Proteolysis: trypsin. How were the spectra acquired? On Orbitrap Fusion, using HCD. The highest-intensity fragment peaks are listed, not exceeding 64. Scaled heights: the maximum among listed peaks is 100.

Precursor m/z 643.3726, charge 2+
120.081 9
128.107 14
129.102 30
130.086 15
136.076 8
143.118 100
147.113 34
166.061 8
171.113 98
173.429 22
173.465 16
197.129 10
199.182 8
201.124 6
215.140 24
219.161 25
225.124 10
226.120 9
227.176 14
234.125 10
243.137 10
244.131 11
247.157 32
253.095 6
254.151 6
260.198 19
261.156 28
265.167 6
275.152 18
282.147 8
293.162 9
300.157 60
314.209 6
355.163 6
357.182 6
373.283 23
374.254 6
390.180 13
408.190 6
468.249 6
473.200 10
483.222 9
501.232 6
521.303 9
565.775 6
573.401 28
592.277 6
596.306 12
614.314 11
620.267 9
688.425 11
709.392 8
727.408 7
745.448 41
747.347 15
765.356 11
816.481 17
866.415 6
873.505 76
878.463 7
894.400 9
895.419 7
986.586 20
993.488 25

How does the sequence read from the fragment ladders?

A precursor at m/z 643.3726 with charge 2+ means a neutral mass of 1284.731 Da.

Start at 19.018 (water plus a proton) and follow the y series from the C-terminus:
y1 147.113: +128.095 = K
y2 260.198: +113.085 = L/I
y3 373.283: +113.085 = L/I
y5 573.401: +200.118 = a gap that fits L/I + S, or T + V (order open)
y6 688.425: +115.024 = perhaps D
y7 745.448: +57.023 = G
y8 816.481: +71.033 = A
y9 873.505: +57.024 = G
y10 986.586: +113.081 = L/I
Subtract the last y ion from the whole peptide (MH+): 299.15 = a gap that fits L/I + W (order open)

Series: b; read from: N-terminus; start: a proton (1.007):
b2 171.113: +170.106 = a gap that fits A + V, or G + L/I (order open)
b3 300.157: +129.044 = E

What the steps support is <gap 170.106>ELGAG<gap 115.024><gap 200.118>LLK; they leave the rest open. Leu and Ile weigh the same, so both are written L.

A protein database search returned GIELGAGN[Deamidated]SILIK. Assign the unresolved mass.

170.106: GI, 170.106 by calculation
115.024: N[Deamidated], 115.027 by calculation
200.118: SI, 200.116 by calculation
Calculated mass 1284.729 Da; observed 1284.731 Da.

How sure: 0.99
Annotated peaks: 129.10 y1-H2O+; 130.09 y1-NH3+; 143.12 a2+; 147.11 y1+; 171.11 b2+; 199.18 int. IL-CO; 201.12 int. SI; 227.18 int. IL; 260.20 y2+; 282.15 b3-H2O+; 300.16 b3+; 314.21 int. SIL; 373.28 y3+; 573.40 y5+; 688.43 y6+; 745.45 y7+; 816.48 y8+; 873.51 y9+; 986.59 y10+